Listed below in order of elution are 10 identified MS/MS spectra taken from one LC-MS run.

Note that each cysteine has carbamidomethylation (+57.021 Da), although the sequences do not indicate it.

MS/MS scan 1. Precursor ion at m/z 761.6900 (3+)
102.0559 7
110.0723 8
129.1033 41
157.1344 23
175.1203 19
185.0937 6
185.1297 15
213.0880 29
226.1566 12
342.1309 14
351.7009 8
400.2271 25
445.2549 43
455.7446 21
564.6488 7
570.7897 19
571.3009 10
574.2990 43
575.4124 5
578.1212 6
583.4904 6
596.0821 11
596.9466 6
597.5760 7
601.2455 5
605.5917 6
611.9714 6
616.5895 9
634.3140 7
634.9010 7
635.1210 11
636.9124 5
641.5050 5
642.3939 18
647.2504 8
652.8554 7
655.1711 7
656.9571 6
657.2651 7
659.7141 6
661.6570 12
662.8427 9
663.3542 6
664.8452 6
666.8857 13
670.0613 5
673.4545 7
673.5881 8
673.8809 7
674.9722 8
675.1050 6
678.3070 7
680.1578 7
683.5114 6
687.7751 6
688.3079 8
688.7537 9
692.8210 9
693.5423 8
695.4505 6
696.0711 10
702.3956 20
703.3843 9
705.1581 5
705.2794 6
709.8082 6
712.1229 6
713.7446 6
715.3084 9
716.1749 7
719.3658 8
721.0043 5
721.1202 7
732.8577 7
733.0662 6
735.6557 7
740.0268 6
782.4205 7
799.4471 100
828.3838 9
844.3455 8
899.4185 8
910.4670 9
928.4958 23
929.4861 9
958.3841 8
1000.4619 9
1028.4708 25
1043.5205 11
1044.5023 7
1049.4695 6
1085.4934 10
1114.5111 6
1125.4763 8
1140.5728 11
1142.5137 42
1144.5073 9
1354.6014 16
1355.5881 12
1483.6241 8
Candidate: LANEERDAENPDEPKEGVNR at M+1 (confidence 0.85); LANEERDAEN[+0.9840]PDEPKEGVNR (confidence 0.05)
Theoretical neutral mass: 2281.0571 Da
Intensity explained: 47%
Species: Homo sapiens
Residues the ladder does not order: L1-A2, N3-D7, A8-E9, G17-N19
Ions assigned, taking the likeliest candidate: 799.4471 = y7 | 445.2549 = y4 | 574.2990 = y5 | 1142.5137 = b10 | 213.0880 = int PD | 400.2271 = y7 2+ | 1028.4708 = b9 | 928.4958 = y8 | 157.1344 = a2 | 455.7446 = y8-H2O 2+ | 702.3956 = y6 | 570.7897 = y10 2+ | 175.1203 = y1 | 1354.6014 = b12 | 185.1297 = b2 | 342.1309 = int PDE | 226.1566 = int PK | 1140.5728 = y10 | 1043.5205 = y9 | 828.3838 = b7 | 351.7009 = y6 2+ | 782.4205 = y7-NH3 | 102.0559 = immonium E | 185.0937 = int PD-CO

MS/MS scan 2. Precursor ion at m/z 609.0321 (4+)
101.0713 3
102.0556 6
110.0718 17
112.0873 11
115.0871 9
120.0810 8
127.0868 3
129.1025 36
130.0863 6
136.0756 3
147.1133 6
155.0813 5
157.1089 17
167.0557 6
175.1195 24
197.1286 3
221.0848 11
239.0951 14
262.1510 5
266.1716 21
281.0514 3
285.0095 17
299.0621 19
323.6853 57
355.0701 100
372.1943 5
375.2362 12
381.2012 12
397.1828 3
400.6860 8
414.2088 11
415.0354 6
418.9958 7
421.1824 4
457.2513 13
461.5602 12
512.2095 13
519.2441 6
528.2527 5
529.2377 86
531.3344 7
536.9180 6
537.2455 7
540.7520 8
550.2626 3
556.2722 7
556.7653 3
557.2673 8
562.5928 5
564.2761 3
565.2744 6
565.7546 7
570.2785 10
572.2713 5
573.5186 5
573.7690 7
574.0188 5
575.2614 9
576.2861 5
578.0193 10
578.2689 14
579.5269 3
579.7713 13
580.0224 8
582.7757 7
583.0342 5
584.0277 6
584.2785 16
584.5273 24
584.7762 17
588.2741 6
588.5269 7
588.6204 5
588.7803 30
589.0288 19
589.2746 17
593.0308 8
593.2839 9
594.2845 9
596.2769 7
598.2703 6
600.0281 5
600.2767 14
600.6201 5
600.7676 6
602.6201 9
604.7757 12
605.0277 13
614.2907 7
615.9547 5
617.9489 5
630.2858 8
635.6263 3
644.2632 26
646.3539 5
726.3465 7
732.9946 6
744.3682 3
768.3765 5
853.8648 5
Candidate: RGAEDDRGPWRNM[+15.9949]DDDRLSR (confidence 0.98)
Theoretical neutral mass: 2432.1000 Da
Intensity explained: 34%
Species: Homo sapiens
Residues the ladder does not order: R1-E4, G8-D14
Ions assigned: 529.2377 = b5 | 323.6853 = y5 2+ | 644.2632 = b6 | 175.1195 = y1 | 266.1716 = y4 2+ | 157.1089 = y1-H2O | 605.0277 = p-NH3 4+ 13C | 512.2095 = b5-NH3 | 375.2362 = y3 | 381.2012 = y6 2+ | 604.7757 = p-NH3 4+ | 414.2088 = b4 | 112.0873 = immonium R-NH3 | 593.2839 = p-CH4SO 4+ 13C | 593.0308 = p-CH4SO 4+ | 400.6860 = b7 2+ | 531.3344 = y4 | 102.0556 = immonium E | 646.3539 = y5 | 262.1510 = y2 | 372.1943 = y6-H2O 2+ | 635.6263 = y15 3+ | 744.3682 = y6-NH3 | 397.1828 = b4-NH3

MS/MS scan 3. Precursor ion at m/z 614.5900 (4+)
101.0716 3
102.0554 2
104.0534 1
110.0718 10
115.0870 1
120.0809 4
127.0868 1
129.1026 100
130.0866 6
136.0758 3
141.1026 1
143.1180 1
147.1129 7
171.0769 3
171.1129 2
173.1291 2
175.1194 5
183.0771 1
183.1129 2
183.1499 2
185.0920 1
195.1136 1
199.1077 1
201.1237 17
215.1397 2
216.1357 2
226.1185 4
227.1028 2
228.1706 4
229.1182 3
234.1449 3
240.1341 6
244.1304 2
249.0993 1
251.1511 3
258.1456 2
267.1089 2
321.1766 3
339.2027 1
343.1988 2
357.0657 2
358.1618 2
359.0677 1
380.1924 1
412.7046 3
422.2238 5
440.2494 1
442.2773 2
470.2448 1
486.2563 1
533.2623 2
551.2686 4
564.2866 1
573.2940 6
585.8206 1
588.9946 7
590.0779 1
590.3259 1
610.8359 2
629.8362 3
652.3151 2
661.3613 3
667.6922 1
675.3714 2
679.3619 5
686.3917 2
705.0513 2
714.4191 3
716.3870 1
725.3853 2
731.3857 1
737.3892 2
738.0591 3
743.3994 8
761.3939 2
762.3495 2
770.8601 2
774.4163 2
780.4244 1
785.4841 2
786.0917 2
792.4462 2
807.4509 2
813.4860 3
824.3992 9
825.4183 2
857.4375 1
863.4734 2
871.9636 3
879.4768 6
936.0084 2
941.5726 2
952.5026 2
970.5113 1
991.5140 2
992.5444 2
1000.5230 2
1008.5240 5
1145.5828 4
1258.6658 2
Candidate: VKDIEKENKILHESIKETSSK (confidence 0.99)
Theoretical neutral mass: 2454.3330 Da
Intensity explained: 58%
Species: Homo sapiens
Residues the ladder does not order: N8-I10
Ions assigned: 129.1026 = y1-H2O | 110.0718 = immonium H | 743.3994 = y19 3+ | 147.1129 = y1 | 573.2940 = y10 2+ | 879.4768 = y8 | 130.0866 = y1-NH3 | 679.3619 = y6 | 1008.5240 = y9 | 422.2238 = y4 | 228.1706 = b2 | 551.2686 = y5 | 1145.5828 = y10 | 661.3613 = y6-H2O | 629.8362 = y11 2+ | 234.1449 = y2 | 871.9636 = y15 2+ | 321.1766 = y3 | 102.0554 = immonium E | 807.4509 = y14 2+ | 343.1988 = b3 | 1258.6658 = y11 | 792.4462 = y7 | 786.0917 = y20 3+ | 1000.5230 = y17 2+ | 533.2623 = y5-H2O | 358.1618 = int DIE | 705.0513 = y18 3+ | 936.0084 = y16 2+ | 216.1357 = y2-H2O | 470.2448 = b8-NH3 2+ | 440.2494 = y8 2+ | 564.2866 = y10-H2O 2+ | 486.2563 = int KDIE | 780.4244 = b13-NH3 2+ | 380.1924 = int LHE

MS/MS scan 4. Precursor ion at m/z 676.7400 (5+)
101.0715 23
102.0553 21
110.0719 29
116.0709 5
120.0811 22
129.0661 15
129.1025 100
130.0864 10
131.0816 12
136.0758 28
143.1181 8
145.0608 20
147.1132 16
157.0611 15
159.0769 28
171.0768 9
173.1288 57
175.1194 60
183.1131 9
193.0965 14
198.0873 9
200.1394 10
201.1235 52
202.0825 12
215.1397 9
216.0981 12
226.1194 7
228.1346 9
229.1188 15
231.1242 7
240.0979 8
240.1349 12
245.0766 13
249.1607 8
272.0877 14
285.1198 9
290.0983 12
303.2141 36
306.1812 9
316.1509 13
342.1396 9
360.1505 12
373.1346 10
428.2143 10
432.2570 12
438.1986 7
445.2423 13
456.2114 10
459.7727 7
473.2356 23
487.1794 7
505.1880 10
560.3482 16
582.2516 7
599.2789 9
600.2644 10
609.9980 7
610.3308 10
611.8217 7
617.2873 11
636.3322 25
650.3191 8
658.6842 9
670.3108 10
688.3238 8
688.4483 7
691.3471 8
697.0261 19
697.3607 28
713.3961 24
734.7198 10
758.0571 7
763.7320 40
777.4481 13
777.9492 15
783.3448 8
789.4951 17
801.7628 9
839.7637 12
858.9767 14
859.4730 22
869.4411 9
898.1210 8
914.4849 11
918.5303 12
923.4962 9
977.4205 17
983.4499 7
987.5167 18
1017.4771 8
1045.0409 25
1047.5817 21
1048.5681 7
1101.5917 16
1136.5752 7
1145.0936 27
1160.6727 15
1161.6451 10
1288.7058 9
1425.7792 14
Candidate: TGSNISGASSDISLDEQYKHQLEETKKEKR at M+1 (confidence 0.90)
Theoretical neutral mass: 3377.6699 Da
Intensity explained: 71%
Species: Homo sapiens
Residues the ladder does not order: T1-G2, S3-N4, S6-G7, E16-Q17
Ions assigned: 175.1194 = y1 | 173.1288 = int IS-CO | 201.1235 = int IS | 763.7320 = y18 3+ | 303.2141 = y2 | 110.0719 = immonium H | 159.0769 = b2 | 136.0758 = immonium Y | 697.3607 = y16 3+ 13C | 1145.0936 = y18 2+ | 1045.0409 = y16 2+ | 713.3961 = y11 2+ | 473.2356 = b5 | 101.0715 = immonium Q | 859.4730 = y13 2+ 13C | 102.0553 = immonium E | 1047.5817 = y8 | 145.0608 = int GS | 697.0261 = y16 3+ | 987.5167 = y15 2+ | 789.4951 = y6 | 977.4205 = b11 | 1101.5917 = y17 2+ | 560.3482 = y4 | 1160.6727 = y9 | 129.0661 = int GA | 229.1188 = int DI | 777.9492 = y12 2+ 13C | 272.0877 = int SSD-H2O | 858.9767 = y13 2+ | 1425.7792 = y11 | 316.1509 = int SDI | 777.4481 = y12 2+ | 245.0766 = int DE | 445.2423 = a5 | 360.1505 = b4 | 432.2570 = y3 | 131.0816 = a2 | 290.0983 = int SSD | 216.0981 = int SGA | 918.5303 = y7 | 839.7637 = y20 3+ | 202.0825 = int SN | 617.2873 = b7 | 914.4849 = y14-NH3 2+ | 670.3108 = b8-H2O | 734.7198 = y17 3+ | 456.2114 = b5-NH3 | 373.1346 = int DEQ | 600.2644 = b7-NH3 | 200.1394 = int NI-CO | 342.1396 = b4-H2O | 658.6842 = y15 3+ | 198.0873 = int SGA-H2O | 228.1346 = int NI | 183.1131 = int IS-H2O | 1288.7058 = y10 | 599.2789 = b7-H2O | 688.3238 = b8 | 688.4483 = y5 | 459.7727 = y7 2+ | 1136.5752 = y18-NH3 2+

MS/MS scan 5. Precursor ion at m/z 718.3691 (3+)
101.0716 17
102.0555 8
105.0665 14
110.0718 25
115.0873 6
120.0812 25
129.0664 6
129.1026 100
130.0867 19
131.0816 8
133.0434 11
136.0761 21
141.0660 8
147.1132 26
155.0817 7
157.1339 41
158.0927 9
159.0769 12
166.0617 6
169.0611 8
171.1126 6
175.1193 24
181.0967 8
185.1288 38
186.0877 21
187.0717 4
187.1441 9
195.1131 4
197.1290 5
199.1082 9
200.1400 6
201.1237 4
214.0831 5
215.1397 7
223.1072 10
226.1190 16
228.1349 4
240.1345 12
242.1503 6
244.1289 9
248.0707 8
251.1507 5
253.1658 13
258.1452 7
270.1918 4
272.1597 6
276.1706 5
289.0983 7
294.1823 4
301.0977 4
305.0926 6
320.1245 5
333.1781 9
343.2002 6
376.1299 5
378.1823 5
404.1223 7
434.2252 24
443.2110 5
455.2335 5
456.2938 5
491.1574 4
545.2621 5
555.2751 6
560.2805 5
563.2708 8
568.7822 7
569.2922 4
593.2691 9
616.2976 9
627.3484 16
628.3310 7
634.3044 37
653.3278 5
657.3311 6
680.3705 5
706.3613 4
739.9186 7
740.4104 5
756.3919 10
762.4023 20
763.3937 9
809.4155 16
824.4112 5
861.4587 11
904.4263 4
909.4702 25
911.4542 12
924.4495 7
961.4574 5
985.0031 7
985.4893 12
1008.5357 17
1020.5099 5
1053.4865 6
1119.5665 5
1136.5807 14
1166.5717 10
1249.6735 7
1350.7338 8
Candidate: IASCGADKTLQVFKAETGEK (confidence 0.99)
Theoretical neutral mass: 2152.0834 Da
Intensity explained: 51%
Species: Homo sapiens
Residues the ladder does not order: G5-D7, G18-E19
Ions assigned: 129.1026 = y1-H2O | 157.1339 = a2 | 185.1288 = b2 | 634.3044 = y6 | 147.1132 = y1 | 909.4702 = y8 | 120.0812 = immonium F | 434.2252 = y4 | 762.4023 = y7 | 130.0867 = y1-NH3 | 1008.5357 = y9 | 101.0716 = immonium Q | 1136.5807 = y10 | 861.4587 = y16 2+ | 133.0434 = immonium C(cam) | 616.2976 = y6-H2O | 333.1781 = y3 | 563.2708 = y5 | 1350.7338 = y12 | 102.0555 = immonium E | 289.0983 = int CGA | 258.1452 = y2-H2O | 1249.6735 = y11 | 404.1223 = int CGAD | 985.0031 = y18 2+ | 739.9186 = y13 2+ | 305.0926 = int SCG | 343.2002 = int TLQ | 272.1597 = b3 | 545.2621 = y5-H2O | 376.1299 = int ASCG | 1119.5665 = y10-NH3 | 455.2335 = y8 2+ | 1020.5099 = y19 2+ | 560.2805 = y10-NH3 2+ | 904.4263 = b9

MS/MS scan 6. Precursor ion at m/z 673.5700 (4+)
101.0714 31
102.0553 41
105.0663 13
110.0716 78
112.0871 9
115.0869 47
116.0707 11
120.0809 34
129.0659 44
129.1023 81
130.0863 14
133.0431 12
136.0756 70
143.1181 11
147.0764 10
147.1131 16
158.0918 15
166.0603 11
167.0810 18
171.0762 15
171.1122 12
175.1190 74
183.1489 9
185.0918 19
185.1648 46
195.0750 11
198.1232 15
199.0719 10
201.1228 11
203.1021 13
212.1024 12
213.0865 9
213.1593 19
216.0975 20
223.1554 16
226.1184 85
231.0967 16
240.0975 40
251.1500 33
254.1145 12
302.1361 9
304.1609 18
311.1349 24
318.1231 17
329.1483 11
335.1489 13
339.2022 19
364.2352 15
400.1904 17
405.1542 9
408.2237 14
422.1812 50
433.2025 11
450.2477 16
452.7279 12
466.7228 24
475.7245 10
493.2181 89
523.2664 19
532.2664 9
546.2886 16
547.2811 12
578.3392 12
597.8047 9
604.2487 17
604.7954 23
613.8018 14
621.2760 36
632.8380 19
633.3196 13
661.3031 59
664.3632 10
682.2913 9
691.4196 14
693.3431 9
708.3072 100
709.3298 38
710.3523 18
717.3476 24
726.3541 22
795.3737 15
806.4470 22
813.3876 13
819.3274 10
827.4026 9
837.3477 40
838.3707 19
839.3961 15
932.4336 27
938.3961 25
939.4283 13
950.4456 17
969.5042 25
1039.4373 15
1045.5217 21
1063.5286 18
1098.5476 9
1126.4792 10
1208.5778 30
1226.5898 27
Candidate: EQAAYHLHIYPQLSTTESQASCR at M+1 (confidence 0.90)
Theoretical neutral mass: 2689.2555 Da
Intensity explained: 63%
Species: Homo sapiens
Residues the ladder does not order: E1-A3, A4-L7, P11-Q12
Ions assigned: 708.3072 = y6 | 493.2181 = y4 | 226.1184 = int PQ | 110.0716 = immonium H | 175.1190 = y1 | 136.0756 = immonium Y | 422.1812 = y3 | 102.0553 = a1 | 837.3477 = y7 | 240.0975 = b2-H2O | 621.2760 = y5 | 251.1500 = int HL | 101.0714 = immonium Q | 1208.5778 = b10-H2O | 1226.5898 = b10 | 932.4336 = b8-H2O | 938.3961 = y8 | 466.7228 = b8-H2O 2+ | 717.3476 = b12-H2O 2+ | 311.1349 = b3-H2O | 604.7954 = b10-H2O 2+ | 726.3541 = b12 2+ | 1045.5217 = b9-H2O | 216.0975 = int SQ | 523.2664 = b9-H2O 2+ | 185.0918 = int TT-H2O | 339.2022 = int PQL | 1063.5286 = b9 | 950.4456 = b8 | 604.2487 = y5-NH3 | 318.1231 = y2-NH3 | 231.0967 = int TE | 223.1554 = int HL-CO | 839.3961 = b22 3+ | 1039.4373 = y9 | 198.1232 = int PQ-CO | 364.2352 = int LHI | 795.3737 = b7-H2O | 158.0918 = y1-NH3 | 613.8018 = b10 2+ | 813.3876 = b7 | 939.4283 = y16 2+ | 335.1489 = y2 | 203.1021 = int TT | 133.0431 = immonium C(cam) | 201.1228 = int LS | 329.1483 = b3 | 475.7245 = b8 2+ | 819.3274 = y7-H2O | 1126.4792 = y10 | 682.2913 = b6-H2O | 532.2664 = b9 2+ | 112.0871 = immonium R-NH3 | 213.0865 = int TE-H2O | 405.1542 = y3-NH3 | 302.1361 = y5-H2O 2+

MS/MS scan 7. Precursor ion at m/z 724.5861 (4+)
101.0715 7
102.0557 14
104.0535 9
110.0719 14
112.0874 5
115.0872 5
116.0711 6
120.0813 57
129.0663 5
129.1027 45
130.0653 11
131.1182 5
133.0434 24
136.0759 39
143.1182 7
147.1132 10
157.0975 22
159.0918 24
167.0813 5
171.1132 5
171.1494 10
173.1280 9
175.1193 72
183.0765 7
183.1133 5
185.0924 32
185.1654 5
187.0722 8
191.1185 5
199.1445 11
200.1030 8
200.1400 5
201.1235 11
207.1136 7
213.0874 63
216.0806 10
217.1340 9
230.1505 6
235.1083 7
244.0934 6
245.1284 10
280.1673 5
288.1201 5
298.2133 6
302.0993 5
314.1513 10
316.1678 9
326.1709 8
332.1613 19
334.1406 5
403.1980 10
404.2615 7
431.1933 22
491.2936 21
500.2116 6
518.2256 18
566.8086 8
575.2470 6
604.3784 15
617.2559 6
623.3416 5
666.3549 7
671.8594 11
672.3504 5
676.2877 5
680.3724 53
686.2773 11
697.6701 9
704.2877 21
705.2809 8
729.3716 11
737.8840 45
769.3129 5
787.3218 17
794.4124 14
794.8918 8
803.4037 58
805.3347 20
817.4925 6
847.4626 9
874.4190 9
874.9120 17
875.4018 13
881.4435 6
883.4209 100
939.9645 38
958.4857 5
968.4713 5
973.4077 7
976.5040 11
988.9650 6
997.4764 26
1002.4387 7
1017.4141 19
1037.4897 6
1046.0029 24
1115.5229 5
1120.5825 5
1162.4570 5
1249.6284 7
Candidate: SPFADGETPDICMDNIRENEISTKR (confidence 0.95)
Theoretical neutral mass: 2894.3175 Da
Intensity explained: 73%
Species: Homo sapiens
Residues the ladder does not order: S1-P2, N15-I16, N19-E20, T23-K24
Ions assigned: 883.4209 = y14 2+ | 175.1193 = y1 | 213.0874 = int PD | 803.4037 = y13 2+ | 120.0813 = immonium F | 680.3724 = y11 2+ | 737.8840 = y12 2+ | 939.9645 = y15 2+ | 185.0924 = b2 | 997.4764 = y16 2+ | 133.0434 = immonium C(cam) | 1046.0029 = y17 2+ | 157.0975 = a2 | 431.1933 = int PFAD | 704.2877 = b7 | 491.2936 = y4 | 805.3347 = b8 | 1017.4141 = b10 | 332.1613 = b3 | 518.2256 = b5 | 874.9120 = y14-NH3 2+ | 787.3218 = b8-H2O | 604.3784 = y5 | 102.0557 = immonium E | 671.8594 = y11-NH3 2+ | 201.1235 = int IS | 686.2773 = b7-H2O | 976.5040 = y8 | 729.3716 = y12-NH3 2+ | 245.1284 = int PF | 403.1980 = b4 | 314.1513 = b3-H2O | 217.1340 = int PF-CO | 104.0535 = immonium M | 847.4626 = y7 | 874.4190 = y14-H2O 2+ | 173.1280 = int IS-CO | 316.1678 = int PFA | 697.6701 = y17 3+ | 794.8918 = y13-NH3 2+ | 326.1709 = y8 3+ | 566.8086 = y9 2+ | 187.0722 = int AD | 404.2615 = y3 | 575.2470 = b6 | 230.1505 = int TK | 988.9650 = y16-NH3 2+ | 244.0934 = int EN | 617.2559 = int PFADGE | 1037.4897 = y17-NH3 2+ | 500.2116 = b5-H2O | 288.1201 = int GET | 302.0993 = int DGE | 183.1133 = int IS-H2O | 167.0813 = b2-H2O | 112.0874 = immonium R-NH3 | 334.1406 = int FAD

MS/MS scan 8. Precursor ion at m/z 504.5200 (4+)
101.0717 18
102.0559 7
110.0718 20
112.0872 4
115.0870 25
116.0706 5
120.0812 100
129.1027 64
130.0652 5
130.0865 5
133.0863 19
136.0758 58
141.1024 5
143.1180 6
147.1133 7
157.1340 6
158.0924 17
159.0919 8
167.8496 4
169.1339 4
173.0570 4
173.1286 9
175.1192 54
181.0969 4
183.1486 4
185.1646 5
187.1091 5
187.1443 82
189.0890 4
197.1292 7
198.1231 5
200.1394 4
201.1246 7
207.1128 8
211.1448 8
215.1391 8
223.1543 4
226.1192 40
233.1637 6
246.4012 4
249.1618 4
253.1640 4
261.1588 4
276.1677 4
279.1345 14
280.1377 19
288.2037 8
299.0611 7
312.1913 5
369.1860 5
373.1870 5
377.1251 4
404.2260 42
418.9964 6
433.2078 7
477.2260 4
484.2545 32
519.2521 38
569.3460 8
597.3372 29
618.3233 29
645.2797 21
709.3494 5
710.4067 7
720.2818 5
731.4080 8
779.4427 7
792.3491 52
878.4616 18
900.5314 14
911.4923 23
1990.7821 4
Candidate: RPTELLSNPQ[+0.9840]FIVDGATR (confidence 0.85); RPTELLSNPQFIVDGATR at M+1 (confidence 0.10); RPTELLSN[+0.9840]PQFIVDGATR (confidence 0.05)
Theoretical neutral mass: 2014.0484 Da
Intensity explained: 38%
Species: Homo sapiens
Residues the ladder does not order: R1-E4, L6-N8, P9-Q10, G15-A16
Ions assigned, taking the likeliest candidate: 120.0812 = immonium F | 175.1192 = y1 | 404.2260 = y4 | 519.2521 = y5 | 484.2545 = b4 | 597.3372 = b5 | 618.3233 = y6 | 911.4923 = b8 | 878.4616 = y8 | 158.0924 = y1-NH3 | 731.4080 = y7 | 569.3460 = a5 | 102.0559 = immonium E | 779.4427 = b7-H2O | 112.0872 = immonium R-NH3 | 276.1677 = y2

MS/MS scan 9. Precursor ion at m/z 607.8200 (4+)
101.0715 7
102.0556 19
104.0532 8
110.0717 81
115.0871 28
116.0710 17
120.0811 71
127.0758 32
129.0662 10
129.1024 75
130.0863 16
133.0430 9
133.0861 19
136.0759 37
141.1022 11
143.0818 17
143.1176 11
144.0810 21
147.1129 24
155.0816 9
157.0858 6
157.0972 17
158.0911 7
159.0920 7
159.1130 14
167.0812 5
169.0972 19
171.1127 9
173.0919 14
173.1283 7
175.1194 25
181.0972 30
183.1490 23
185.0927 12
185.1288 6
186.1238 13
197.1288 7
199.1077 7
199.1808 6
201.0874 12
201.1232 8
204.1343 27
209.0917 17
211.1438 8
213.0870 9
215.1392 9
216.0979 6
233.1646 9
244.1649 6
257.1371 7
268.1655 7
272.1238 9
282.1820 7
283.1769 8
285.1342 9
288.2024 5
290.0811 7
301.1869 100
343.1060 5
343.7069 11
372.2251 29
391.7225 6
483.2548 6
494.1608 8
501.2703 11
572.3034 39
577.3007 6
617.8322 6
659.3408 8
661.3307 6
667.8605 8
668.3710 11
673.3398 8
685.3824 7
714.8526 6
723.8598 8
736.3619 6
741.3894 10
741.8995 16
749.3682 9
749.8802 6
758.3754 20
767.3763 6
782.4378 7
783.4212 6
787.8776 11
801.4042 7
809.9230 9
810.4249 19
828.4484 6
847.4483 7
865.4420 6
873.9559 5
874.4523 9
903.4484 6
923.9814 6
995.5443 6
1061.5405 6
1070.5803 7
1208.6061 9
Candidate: AAECAGKLFLFHTSLPIAEAPGK (confidence 0.99)
Theoretical neutral mass: 2427.2621 Da
Intensity explained: 60%
Species: Homo sapiens
Residues the ladder does not order: C4-L8, F9-L10
Ions assigned: 301.1869 = y3 | 110.0717 = immonium H | 129.1024 = y1-H2O | 120.0811 = immonium F | 572.3034 = y6 | 372.2251 = y4 | 115.0871 = a2 | 204.1343 = y2 | 147.1129 = y1 | 183.1490 = int LP-CO | 758.3754 = b14-H2O 2+ | 169.0972 = int AP | 102.0556 = immonium E | 143.0818 = b2 | 130.0863 = y1-NH3 | 173.0919 = int AE-CO | 186.1238 = y2-H2O | 201.0874 = int AE | 501.2703 = y5 | 141.1022 = int AP-CO | 668.3710 = y7-NH3 | 129.0662 = int AG | 272.1238 = b3 | 155.0816 = int PG | 1208.6061 = b11 | 133.0430 = immonium C(cam) | 285.1342 = int FH | 211.1438 = int LP | 283.1769 = y3-H2O | 723.8598 = b13 2+ | 673.3398 = b12 2+ | 201.1232 = int SL | 801.4042 = b8 | 685.3824 = y7 | 282.1820 = int PIA | 257.1371 = int FH-CO | 173.1283 = int SL-CO | 1070.5803 = y20-NH3 2+ | 782.4378 = y8 | 101.0715 = int AG-CO | 290.0811 = int EC | 767.3763 = b14 2+ | 483.2548 = y5-H2O | 185.1288 = int IA | 391.7225 = y8 2+ | 1061.5405 = b10 | 714.8526 = b13-H2O 2+

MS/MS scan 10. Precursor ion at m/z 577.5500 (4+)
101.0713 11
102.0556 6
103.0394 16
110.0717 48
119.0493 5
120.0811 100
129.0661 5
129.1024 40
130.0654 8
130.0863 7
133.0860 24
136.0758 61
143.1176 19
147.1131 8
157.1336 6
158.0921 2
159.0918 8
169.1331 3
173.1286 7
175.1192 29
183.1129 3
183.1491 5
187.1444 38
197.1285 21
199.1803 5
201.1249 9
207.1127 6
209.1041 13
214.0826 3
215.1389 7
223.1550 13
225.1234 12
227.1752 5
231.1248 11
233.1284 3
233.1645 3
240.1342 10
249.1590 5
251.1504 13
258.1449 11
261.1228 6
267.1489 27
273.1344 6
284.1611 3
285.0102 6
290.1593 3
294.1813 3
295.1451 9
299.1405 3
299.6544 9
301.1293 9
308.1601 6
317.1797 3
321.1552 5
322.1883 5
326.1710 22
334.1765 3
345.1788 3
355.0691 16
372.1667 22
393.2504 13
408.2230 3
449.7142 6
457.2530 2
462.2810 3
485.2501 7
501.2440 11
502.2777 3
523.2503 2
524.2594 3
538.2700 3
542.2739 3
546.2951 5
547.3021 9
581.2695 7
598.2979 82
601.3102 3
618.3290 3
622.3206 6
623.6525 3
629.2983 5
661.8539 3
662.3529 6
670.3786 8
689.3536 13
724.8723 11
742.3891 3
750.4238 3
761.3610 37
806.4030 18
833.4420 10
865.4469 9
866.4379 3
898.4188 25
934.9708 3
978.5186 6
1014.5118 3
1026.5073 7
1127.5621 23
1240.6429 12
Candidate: [-17.0265]-QLTLSGIYAHITKHYPYYR (confidence 0.90)
Theoretical neutral mass: 2306.1848 Da
Intensity explained: 58%
Species: Homo sapiens
Residues the ladder does not order: Q1-L2, S5-I7
Ions assigned: 598.2979 = y4 | 136.0758 = immonium Y | 110.0717 = immonium H | 187.1444 = int LT-CO | 761.3610 = y5 | 175.1192 = y1 | 898.4188 = y6 | 1127.5621 = y8 | 326.1710 = b3 | 372.1667 = int YAH | 197.1285 = a2 | 806.4030 = y12 2+ | 223.1550 = int HI-CO | 689.3536 = y10 2+ | 209.1041 = int AH | 251.1504 = int HI | 225.1234 = b2 | 1240.6429 = y9 | 258.1449 = int LSG | 724.8723 = y11 2+ | 101.0713 = immonium Q | 501.2440 = y3 | 240.1342 = int LSG-H2O | 299.6544 = y4 2+ | 301.1293 = int HY | 201.1249 = int LS | 173.1286 = int LS-CO | 215.1389 = int LT | 1026.5073 = y7 | 581.2695 = y4-NH3 | 485.2501 = int IYAH | 449.7142 = y6 2+ | 308.1601 = b3-H2O | 273.1344 = int HY-CO | 261.1228 = int YP | 207.1127 = b2-H2O | 321.1552 = y2-NH3 | 322.1883 = int AHI | 183.1129 = int LS-H2O | 334.1765 = int GIY | 233.1284 = int YP-CO | 934.9708 = y15 2+ | 623.6525 = y15 3+ | 158.0921 = y1-NH3

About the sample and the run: Organism(s): Homo sapiens. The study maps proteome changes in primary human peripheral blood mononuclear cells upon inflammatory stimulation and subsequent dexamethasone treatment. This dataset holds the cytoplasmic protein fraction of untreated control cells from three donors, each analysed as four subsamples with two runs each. Experimental condition: material: peripheral blood mononuclear cells; treatment: untreated control; extract: cytoplasmic proteins; method: LC-MS/MS, Q Exactive. Peptides were generated by digestion with trypsin. Ion dissociation was performed by HCD.